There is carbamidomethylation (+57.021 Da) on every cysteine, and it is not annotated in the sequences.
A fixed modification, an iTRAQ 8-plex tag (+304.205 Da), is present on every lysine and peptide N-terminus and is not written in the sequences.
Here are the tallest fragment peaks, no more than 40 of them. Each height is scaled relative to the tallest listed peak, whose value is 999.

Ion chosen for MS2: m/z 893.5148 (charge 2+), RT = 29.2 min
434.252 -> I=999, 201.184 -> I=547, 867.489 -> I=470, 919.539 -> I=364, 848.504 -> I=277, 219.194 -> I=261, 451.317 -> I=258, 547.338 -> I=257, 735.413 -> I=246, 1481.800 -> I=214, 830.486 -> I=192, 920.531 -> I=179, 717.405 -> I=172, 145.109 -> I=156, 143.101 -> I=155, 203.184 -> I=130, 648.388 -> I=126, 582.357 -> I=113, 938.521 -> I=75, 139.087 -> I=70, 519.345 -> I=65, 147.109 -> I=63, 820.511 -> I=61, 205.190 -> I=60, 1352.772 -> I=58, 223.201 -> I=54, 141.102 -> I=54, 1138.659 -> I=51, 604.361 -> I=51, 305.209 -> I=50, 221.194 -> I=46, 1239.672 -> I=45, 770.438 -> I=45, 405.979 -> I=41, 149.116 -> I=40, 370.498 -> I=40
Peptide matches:
#1 EITSLAPSTMK (confidence 99%)
Modified residues: only the fixed ones | Theoretical neutral mass: 1785.0167 Da | Precursor error: -1.0 ppm | Share of listed intensity explained: 67% | Bonds covered: 9 of 10 | Protein match: Actin, cytoplasmic 1 (actb, P83751) | Precursor neutral mass: 1785.015 Da
Annotation:
434.252 b1
451.317 y1
519.345 a2
547.338 b2
582.357 y2
648.388 b3
717.405 b4-H2O
735.413 b4
770.438 y4
820.511 a5
830.486 b5-H2O
848.504 b5
867.489 y5
919.539 b6
920.531 y6-H2O
938.521 y6
1138.659 y8
1239.672 y9
1352.772 y10

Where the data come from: Proteins were cut into peptides with trypsin. Instrument | Q Exactive.